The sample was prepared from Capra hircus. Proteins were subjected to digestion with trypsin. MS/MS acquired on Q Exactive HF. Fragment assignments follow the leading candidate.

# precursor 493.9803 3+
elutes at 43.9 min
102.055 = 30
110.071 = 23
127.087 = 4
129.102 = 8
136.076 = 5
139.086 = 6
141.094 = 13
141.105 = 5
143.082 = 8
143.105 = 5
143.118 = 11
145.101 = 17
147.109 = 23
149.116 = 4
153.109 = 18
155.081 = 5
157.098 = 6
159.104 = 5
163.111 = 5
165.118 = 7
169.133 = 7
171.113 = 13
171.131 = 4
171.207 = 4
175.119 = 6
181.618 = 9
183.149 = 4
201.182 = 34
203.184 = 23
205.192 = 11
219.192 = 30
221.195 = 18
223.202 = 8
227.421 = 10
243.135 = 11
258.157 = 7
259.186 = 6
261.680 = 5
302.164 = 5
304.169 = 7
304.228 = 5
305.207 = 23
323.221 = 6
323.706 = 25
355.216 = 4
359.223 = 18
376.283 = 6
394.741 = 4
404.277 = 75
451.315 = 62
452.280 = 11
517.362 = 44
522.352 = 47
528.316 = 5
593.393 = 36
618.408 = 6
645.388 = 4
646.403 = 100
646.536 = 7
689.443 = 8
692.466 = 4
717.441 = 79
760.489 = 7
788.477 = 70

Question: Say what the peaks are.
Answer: 451.315 -> y1 +K[+304.2054] | 522.352 -> y2 +A | 261.680 -> y2 2+ | 593.393 -> y3 +A | 404.277 -> b1 +[+304.2054]-V | 517.362 -> b2 +L | 646.403 -> b3 +E | 717.441 -> b4 +A | 788.477 -> b5 +A | 376.283 -> a1 | 618.408 -> a3 | 689.443 -> a4 | 143.082 -> int(AA) | 143.118 -> int(AV-CO) | 171.113 -> int(AV) | 243.135 -> int(LE) | 102.055 -> immonium E

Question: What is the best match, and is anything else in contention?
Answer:
#1 [+304.2054]-VLEAAVAAK[+304.2054]: almost certain, 99%

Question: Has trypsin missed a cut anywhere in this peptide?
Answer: None were missed.

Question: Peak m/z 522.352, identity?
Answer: The ion y2 accounts for m/z 522.352: the last 2 residues (AK), charge 1+.

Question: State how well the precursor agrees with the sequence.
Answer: The expected m/z is 493.9833, making the error -6.2 ppm.